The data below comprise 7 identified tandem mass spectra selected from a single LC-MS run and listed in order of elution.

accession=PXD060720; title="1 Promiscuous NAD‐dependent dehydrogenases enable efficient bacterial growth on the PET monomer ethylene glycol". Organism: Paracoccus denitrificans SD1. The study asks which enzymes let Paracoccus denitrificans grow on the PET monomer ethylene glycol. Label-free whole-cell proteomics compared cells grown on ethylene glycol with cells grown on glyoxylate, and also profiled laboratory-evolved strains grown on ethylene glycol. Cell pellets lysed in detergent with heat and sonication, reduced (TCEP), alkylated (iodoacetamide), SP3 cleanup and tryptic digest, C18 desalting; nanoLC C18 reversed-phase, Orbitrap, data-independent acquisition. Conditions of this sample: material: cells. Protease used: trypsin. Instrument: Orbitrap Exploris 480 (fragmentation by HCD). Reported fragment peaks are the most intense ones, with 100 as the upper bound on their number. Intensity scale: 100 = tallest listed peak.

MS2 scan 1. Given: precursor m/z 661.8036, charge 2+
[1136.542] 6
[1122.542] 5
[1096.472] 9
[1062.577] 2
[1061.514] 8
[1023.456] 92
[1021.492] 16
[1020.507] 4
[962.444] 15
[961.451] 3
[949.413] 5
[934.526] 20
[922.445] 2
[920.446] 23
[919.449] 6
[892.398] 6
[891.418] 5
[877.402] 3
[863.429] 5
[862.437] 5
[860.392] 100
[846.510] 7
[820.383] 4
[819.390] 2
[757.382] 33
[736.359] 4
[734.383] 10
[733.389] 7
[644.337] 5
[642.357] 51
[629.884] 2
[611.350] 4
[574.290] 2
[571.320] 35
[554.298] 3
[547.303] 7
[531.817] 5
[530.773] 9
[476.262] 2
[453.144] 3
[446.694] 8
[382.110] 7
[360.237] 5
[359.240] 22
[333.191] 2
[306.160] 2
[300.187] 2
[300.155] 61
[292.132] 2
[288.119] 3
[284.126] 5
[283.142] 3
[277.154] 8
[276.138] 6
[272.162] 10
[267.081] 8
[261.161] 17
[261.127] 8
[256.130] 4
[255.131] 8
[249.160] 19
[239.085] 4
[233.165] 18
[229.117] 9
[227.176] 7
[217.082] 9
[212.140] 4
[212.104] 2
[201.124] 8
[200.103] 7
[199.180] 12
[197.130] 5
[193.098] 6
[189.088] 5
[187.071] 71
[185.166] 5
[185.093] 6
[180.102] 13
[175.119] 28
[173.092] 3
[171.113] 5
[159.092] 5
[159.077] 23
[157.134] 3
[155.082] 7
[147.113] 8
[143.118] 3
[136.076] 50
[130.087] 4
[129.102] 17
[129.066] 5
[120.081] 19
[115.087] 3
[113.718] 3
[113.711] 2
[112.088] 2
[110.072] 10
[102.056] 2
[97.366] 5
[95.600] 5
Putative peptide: DALYCDAPDALR - strong
What each peak is:
| m/z | ion |
|---|---|
| 860.392 | y8 |
| 1023.456 | y9 |
| 187.071 | b2 |
| 300.155 | b3 |
| 642.357 | y6 |
| 136.076 | immonium Y |
| 571.320 | y5 |
| 757.382 | y7 |
| 175.119 | y1 |
| 159.077 | a2 |
| 359.240 | y3 |
| 249.160 | internal-LY-CO |
| 272.162 | a3 |
| 277.154 | internal-LY |
| 267.081 | internal-YC |
| 382.110 | internal-YCD |
| 1136.542 | y10 |
| 284.126 | internal-DAP |
| 239.085 | internal-YC-CO |
| 554.298 | y5-NH3 |
| 453.144 | internal-YCDA |
| 112.088 | immonium R-NH3 |
Likely co-fragmented peptide: AGATTGEWAAVMR, 2+, precursor 660.82. Ions: b2 129.066, b3 200.103, y2 306.160, y4 476.262, y5 547.303, y8 919.449

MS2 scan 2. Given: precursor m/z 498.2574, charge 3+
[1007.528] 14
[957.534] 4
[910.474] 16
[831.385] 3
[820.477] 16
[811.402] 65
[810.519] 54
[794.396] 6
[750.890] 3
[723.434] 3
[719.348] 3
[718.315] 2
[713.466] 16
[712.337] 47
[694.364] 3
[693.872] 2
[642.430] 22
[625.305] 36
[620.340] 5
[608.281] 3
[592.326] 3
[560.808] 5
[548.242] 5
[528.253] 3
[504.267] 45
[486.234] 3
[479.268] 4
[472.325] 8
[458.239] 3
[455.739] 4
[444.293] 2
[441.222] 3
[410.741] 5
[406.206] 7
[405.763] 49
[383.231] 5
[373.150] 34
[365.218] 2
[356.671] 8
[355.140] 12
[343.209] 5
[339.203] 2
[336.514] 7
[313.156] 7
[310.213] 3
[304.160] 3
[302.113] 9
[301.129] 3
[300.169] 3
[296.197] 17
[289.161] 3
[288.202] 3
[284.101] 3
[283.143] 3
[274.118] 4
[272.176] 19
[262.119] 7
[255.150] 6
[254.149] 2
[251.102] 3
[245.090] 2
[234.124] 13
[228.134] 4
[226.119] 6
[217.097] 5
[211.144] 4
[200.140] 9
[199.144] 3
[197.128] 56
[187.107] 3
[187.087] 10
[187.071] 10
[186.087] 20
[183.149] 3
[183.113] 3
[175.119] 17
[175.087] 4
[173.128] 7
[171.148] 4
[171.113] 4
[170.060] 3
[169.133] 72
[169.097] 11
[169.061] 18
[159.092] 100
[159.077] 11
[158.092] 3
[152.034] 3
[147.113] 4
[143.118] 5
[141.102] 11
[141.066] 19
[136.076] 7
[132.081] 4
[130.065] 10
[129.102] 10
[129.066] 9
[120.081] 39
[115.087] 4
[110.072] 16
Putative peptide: ADWLPVVSPSHER - very strong
What each peak is:
| m/z | ion |
|---|---|
| 159.092 | immonium W |
| 169.133 | internal-PV-CO |
| 811.402 | y7 |
| 197.128 | internal-PV |
| 712.337 | y6 |
| 504.267 | y9++ |
| 625.305 | y5 |
| 373.150 | b3 |
| 272.176 | internal-WL-CO |
| 169.061 | b2-H2O |
| 175.119 | y1 |
| 296.197 | internal-PVV |
| 110.072 | immonium H |
| 910.474 | y8 |
| 1007.528 | y9 |
| 355.140 | b3-H2O |
| 159.077 | a2 |
| 169.097 | internal-VS-H2O |
| 187.071 | b2 |
| 302.113 | internal-DW |
| 356.671 | y6++ |
| 313.156 | y5++ |
| 406.206 | y7++ |
| 560.808 | y10++ |
| 383.231 | internal-PVVS |
| 274.118 | internal-DW-CO |
| 211.144 | internal-LP |
| 455.739 | y8++ |
| 171.148 | internal-VV-CO |
| 528.253 | y4 |
| 486.234 | b4 |
| 300.169 | internal-WL |
| 441.222 | y3 |
| 310.213 | internal-LPV |
| 183.149 | internal-LP-CO |
| 187.107 | internal-VS |
| 304.160 | y2 |
| 158.092 | y1-NH3 |
| 199.144 | internal-VV |
| 608.281 | y5-NH3 |
| 458.239 | a4 |

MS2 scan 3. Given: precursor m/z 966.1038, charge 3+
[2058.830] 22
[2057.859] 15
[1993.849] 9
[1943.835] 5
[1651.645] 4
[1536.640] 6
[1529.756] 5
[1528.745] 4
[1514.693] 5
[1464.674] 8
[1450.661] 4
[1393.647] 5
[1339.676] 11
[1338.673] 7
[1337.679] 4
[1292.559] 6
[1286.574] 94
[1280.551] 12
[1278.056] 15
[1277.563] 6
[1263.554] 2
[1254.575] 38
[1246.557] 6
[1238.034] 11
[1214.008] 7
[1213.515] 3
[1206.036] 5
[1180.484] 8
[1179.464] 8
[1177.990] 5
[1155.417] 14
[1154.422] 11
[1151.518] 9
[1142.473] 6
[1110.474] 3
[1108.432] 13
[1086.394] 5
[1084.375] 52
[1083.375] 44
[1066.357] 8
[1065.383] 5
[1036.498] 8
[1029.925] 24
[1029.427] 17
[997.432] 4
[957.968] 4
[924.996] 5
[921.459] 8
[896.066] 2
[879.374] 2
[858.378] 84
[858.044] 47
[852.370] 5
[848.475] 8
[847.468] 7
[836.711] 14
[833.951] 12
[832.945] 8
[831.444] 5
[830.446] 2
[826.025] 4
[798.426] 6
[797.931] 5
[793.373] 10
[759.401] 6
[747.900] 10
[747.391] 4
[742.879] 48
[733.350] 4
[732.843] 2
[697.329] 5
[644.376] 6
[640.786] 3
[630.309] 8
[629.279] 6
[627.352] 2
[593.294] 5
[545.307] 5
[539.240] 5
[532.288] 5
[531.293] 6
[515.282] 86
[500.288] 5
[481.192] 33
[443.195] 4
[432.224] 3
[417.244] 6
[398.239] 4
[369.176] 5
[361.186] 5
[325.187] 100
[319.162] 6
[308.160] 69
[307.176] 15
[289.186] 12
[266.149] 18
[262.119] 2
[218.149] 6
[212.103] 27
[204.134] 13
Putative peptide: NPIPPTM(+15.99)WSYNDAIEDDKYDPEAAK - very strong
What each peak is:
| m/z | ion |
|---|---|
| 325.187 | b3 |
| 1286.574 | y22++ |
| 515.282 | y5 |
| 858.378 | y22+++ isotope |
| 308.160 | b3-NH3 |
| 858.044 | y22+++ |
| 212.103 | b2 |
| 1278.056 | y22-NH3++ |
| 307.176 | b3-H2O |
| 289.186 | y3 |
| 1280.551 | y11 |
| 1238.034 | y21++ |
| 793.373 | y7 |
| 1151.518 | y10 |
| 630.309 | y6 |
| 1036.498 | y9 |
| 921.459 | y8 |
| 1464.674 | y13 |
| 1277.563 | y22-H2O++ |
| 218.149 | y2 |
| 629.279 | internal-PPTM(+15.99)W |
| 1206.036 | y21-CH4SO++ |
| 1943.835 | y17 |
| 1393.647 | y12 |
| 369.176 | internal-PEAA |
| 697.329 | y12++ |
| 443.195 | internal-PPTM(+15.99) |
| 640.786 | y11++ |
| 1263.554 | y11-NH3 |
| 732.843 | y13++ |

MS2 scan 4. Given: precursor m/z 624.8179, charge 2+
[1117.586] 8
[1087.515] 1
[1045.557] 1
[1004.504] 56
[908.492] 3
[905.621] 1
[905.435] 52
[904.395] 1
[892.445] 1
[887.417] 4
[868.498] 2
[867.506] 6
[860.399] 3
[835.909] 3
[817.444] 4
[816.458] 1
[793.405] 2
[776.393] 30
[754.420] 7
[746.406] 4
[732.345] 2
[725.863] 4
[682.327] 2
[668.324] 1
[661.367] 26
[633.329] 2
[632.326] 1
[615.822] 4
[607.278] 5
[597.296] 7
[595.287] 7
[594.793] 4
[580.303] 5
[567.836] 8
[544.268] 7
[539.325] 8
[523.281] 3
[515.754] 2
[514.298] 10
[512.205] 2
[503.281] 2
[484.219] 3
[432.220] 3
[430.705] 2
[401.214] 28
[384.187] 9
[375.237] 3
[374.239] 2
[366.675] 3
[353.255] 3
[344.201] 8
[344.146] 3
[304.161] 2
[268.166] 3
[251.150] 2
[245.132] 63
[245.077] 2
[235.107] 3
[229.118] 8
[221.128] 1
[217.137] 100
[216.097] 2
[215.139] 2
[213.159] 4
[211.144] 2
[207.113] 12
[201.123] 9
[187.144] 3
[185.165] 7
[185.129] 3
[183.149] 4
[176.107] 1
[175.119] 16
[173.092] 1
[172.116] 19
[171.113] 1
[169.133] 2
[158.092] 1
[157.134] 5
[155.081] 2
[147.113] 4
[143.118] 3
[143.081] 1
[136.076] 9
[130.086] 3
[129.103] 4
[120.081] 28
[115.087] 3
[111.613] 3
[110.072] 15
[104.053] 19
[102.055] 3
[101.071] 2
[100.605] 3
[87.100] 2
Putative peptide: MLVEDFLPER - very strong
What each peak is:
| m/z | ion |
|---|---|
| 217.137 | a2 |
| 245.132 | b2 |
| 1004.504 | y8 |
| 905.435 | y7 |
| 776.393 | y6 |
| 120.081 | immonium F |
| 401.214 | y3 |
| 661.367 | y5 |
| 104.053 | immonium M |
| 175.119 | y1 |
| 514.298 | y4 |
| 384.187 | y3-NH3 |
| 201.123 | internal-VE-CO |
| 1117.586 | y9 |
| 344.201 | b3 |
| 229.118 | internal-VE |
| 185.165 | internal-LV-CO |
| 887.417 | y7-H2O |
| 213.159 | internal-LV |
| 183.149 | internal-LP-CO |
| 344.146 | internal-VED |
| 102.055 | immonium E |
| 245.077 | internal-ED |
| 304.161 | y2 |
| 211.144 | internal-LP |
| 158.092 | y1-NH3 |

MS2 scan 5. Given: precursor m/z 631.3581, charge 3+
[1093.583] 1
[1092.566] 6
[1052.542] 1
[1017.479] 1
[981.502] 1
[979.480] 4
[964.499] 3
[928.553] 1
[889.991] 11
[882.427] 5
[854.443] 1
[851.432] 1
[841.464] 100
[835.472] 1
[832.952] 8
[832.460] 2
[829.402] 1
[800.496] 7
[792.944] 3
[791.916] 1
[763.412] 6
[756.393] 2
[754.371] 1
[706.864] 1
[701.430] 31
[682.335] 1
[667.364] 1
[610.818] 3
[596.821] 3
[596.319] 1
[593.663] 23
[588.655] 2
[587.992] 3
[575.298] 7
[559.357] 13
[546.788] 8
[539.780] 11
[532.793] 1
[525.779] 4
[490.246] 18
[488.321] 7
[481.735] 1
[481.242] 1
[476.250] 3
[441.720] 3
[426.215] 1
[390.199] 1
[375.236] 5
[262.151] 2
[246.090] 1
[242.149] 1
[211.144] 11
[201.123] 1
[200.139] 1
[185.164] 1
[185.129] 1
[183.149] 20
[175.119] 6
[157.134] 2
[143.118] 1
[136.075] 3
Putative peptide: LPPLREEEQVAAAILSR - very strong
What each peak is:
| m/z | ion |
|---|---|
| 841.464 | y15++ |
| 701.430 | y7 |
| 593.663 | y16+++ |
| 183.149 | a2 |
| 559.357 | y5 |
| 211.144 | b2 |
| 889.991 | y16++ |
| 832.952 | y15-NH3++ |
| 546.788 | b9++ |
| 488.321 | y4 |
| 800.496 | y8 |
| 1092.566 | b9 |
| 175.119 | y1 |
| 375.236 | y3 |
| 964.499 | b8 |
| 792.944 | y14++ |
| 832.460 | y15-H2O++ |
| 157.134 | internal-AI-CO |
| 262.151 | y2 |
| 596.319 | b10++ |
| 201.123 | internal-LS |
| 185.129 | internal-AI |
| 754.371 | internal-PLREEE |
| 242.149 | internal-VAA |
| 835.472 | b7 |
| 667.364 | b12++ |
| 928.553 | y9 |

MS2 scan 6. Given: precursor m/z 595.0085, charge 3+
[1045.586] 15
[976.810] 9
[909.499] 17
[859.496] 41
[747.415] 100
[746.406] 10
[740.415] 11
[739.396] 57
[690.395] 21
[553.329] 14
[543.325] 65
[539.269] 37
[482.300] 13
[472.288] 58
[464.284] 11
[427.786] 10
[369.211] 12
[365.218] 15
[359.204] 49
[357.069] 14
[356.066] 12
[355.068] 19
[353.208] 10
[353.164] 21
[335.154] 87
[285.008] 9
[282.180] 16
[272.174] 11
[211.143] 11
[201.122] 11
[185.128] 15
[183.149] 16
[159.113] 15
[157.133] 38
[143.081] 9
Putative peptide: AIPIATVAADLGFALSPR - strong
What each peak is:
| m/z | ion |
|---|---|
| 747.415 | y7 |
| 543.325 | y5 |
| 472.288 | y4 |
| 359.204 | y3 |
| 157.133 | a2 |
| 690.395 | y6 |
| 282.180 | b3 |
| 183.149 | internal-IP-CO |
| 185.128 | b2 |
| 482.300 | internal-PIATV |
| 369.211 | internal-ALSP |
| 201.122 | internal-TV |
| 211.143 | internal-IP |
| 272.174 | y2 |
| 143.081 | internal-AA |

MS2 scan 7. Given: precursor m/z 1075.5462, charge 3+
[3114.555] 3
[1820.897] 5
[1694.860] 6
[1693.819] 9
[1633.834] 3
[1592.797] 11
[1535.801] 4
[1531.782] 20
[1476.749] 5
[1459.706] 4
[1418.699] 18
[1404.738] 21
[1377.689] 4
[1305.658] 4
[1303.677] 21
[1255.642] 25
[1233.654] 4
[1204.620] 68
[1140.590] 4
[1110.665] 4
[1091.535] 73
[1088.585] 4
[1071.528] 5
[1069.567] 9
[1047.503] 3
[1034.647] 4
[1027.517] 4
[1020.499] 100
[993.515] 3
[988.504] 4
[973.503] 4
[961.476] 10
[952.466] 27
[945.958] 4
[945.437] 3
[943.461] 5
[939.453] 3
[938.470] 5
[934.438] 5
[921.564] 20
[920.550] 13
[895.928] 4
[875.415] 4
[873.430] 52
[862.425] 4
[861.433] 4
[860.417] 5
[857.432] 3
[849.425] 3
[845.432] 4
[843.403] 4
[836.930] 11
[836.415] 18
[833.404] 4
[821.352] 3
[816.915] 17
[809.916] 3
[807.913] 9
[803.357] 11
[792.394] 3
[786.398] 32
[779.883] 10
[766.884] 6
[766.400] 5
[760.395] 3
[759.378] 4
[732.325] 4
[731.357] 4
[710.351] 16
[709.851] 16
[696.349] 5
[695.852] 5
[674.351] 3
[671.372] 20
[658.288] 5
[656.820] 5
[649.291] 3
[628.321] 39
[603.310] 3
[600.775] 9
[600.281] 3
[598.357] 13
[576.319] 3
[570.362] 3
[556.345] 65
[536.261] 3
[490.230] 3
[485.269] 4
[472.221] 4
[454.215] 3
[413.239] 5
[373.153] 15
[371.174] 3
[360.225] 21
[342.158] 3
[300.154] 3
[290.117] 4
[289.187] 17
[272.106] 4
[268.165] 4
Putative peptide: IALDGKPCASIADYLTGMTVLAFSDDPVAAAK - strong
What each peak is:
| m/z | ion |
|---|---|
| 1020.499 | y10 |
| 1091.535 | y11 |
| 1204.620 | y12 |
| 556.345 | y6 |
| 873.430 | y9 |
| 628.321 | b13++ |
| 786.398 | y8 |
| 952.466 | b19-H2O++ |
| 1255.642 | b13 |
| 360.225 | y4 |
| 1303.677 | y13 |
| 1404.738 | y14 |
| 671.372 | y7 |
| 1531.782 | b15 |
| 1418.699 | b14 |
| 836.415 | b17-H2O++ |
| 289.187 | y3 |
| 816.915 | b16++ |
| 710.351 | b14++ isotope |
| 709.851 | b14++ |
| 598.357 | b6 |
| 1592.797 | y16 |
| 961.476 | b19++ |
| 1069.567 | b11 |
| 807.913 | b16-H2O++ |
| 413.239 | b4 |
| 766.400 | b15++ |
| 938.470 | b10-H2O |
| 1820.897 | b18 |
| 268.165 | internal-PVA |
| 472.221 | internal-PCASI |
| 272.106 | internal-PCA |
| 1459.706 | b29-H2O++ |
| 845.432 | b17++ |
| 290.117 | internal-TGM |
| 759.378 | y15-H2O++ |
| 939.453 | b10-NH3 |
| 570.362 | a6 |
| 300.154 | internal-ALD |